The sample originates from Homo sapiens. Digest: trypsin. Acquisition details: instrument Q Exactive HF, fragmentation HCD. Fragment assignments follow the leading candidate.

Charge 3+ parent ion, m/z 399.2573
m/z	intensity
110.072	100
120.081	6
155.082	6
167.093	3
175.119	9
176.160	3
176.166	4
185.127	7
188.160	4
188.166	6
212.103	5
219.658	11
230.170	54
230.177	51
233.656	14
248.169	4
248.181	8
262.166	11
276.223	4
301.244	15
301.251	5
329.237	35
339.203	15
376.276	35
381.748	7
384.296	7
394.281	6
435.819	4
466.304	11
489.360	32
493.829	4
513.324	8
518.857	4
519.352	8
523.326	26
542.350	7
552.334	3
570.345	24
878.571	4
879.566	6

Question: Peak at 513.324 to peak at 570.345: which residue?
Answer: Gap: 57.021 | Match: glycine (G) | Residue mass: 57.021

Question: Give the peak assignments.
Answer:
- y1 +K(+229.16), 376.276
- y2 +L, 489.360
- b1 +(+229.16)-V, 329.237
- b3 +PS, 513.324
- b4 +G, 570.345
- b4-18, 552.334
- a1, 301.244
- a4, 542.350
- imm H, 110.072
- whole tag, 230.170

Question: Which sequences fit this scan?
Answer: (+229.16)-VPSGHLK(+229.16)
Reliability: almost certain, 98%

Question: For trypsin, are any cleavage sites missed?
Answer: Count: 0.